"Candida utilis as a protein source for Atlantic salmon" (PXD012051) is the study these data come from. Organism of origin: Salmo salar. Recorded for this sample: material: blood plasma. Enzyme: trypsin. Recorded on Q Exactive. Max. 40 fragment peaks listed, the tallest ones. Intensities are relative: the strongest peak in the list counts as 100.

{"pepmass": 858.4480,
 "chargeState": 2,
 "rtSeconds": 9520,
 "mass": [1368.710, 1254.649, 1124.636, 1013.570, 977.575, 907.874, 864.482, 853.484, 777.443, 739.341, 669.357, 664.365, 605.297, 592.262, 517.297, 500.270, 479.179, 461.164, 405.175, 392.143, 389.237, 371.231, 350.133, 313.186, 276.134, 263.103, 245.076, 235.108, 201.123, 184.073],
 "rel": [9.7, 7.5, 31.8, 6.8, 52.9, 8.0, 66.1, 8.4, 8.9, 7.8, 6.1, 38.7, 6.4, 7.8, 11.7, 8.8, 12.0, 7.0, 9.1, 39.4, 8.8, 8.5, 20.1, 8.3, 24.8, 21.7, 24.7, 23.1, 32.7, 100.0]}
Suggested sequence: ISFDEFLSIFQELK
Match probability: 99%
Lower-ranked matches: -
PTMs: none
Chemical formula: C82H122N16O24
Theoretical neutral mass: 1714.8818 Da
Matched intensity: 74%
Source protein: Plastin-3 (LOC106603334, A0A1S3RKM1)
Position in protein: 64-77
Observed mass: 1714.881 Da
Stretches of unproven order: I1-S2, D4-E5, E12-K14
Peak identities: 201.123 -> b2, 235.108 -> int. SF, 245.076 -> int. DE, 263.103 -> int. FD, 276.134 -> int. FQ, 350.133 -> int. SFD, 371.231 -> y3-H2O, 389.237 -> y3, 392.143 -> int. FDE, 405.175 -> int. FQE, 479.179 -> int. SFDE, 500.270 -> y4-NH3, 517.297 -> y4, 592.262 -> b5, 664.365 -> y5, 777.443 -> y6, 864.482 -> y7, 977.575 -> y8, 1124.636 -> y9, 1368.710 -> y11